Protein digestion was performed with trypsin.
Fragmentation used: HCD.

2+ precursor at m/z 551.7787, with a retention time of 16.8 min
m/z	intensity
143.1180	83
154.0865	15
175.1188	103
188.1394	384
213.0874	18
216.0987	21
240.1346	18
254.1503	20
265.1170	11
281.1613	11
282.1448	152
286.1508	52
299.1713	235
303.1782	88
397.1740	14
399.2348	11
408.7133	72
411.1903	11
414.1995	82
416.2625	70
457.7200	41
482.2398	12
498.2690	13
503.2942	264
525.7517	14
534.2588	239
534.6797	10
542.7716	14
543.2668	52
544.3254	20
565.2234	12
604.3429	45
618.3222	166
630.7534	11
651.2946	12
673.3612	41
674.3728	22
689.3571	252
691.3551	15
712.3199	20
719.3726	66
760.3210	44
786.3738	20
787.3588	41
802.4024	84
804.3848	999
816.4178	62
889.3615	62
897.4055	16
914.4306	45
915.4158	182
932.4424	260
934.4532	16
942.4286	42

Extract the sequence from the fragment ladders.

The precursor has m/z 551.7787 and charge 2+, which gives a neutral mass of 1101.543 Da.

With water plus a proton (19.018) as the starting point, the y ladder from the C-terminus reads:
y1 175.1188: +156.1010 = R
y2 303.1782: +128.0594 = Q
y3 416.2625: +113.0843 = L/I
y4 503.2942: +87.0317 = S
y5 618.3222: +115.0280 = D
y6 689.3571: +71.0349 = A
y7 804.3848: +115.0277 = D
y8 932.4424: +128.0576 = Q
Going from the last y ion to the whole peptide (MH+): 170.11 = possibly A + V, or G + L/I

b ladder, read from the N-terminal end, beginning with a proton (1.007):
b? 299.1713: +298.1640 = an open gap
b? 414.1995: +115.0282 = D

These steps get as far as (170.11 Da)QDADSLQR, leaving the gaps open. L is written for L/I.

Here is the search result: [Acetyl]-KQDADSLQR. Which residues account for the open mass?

[Acetyl]-K weighs 170.106, for the gap of 170.11.
Whole peptide: calculated 1101.541 Da, measured 1101.543.

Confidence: very strong, 99%
Explained peaks:
- a1, 143.12
- y1, 175.12
- b2-H2O, 281.16
- b2-NH3, 282.14
- y2-NH3, 286.15
- b2, 299.17
- y2, 303.18
- b3-NH3, 397.17
- y3-NH3, 399.23
- b3, 414.20
- y3, 416.26
- y8-H2O 2+, 457.72
- y4, 503.29
- precursor-H2O 2+, 542.77
- precursor-NH3 2+, 543.27
- y5, 618.32
- y6, 689.36
- y7-H2O, 786.37
- y7-NH3, 787.36
- y7, 804.38
- y8-H2O, 914.43
- y8-NH3, 915.42
- y8, 932.44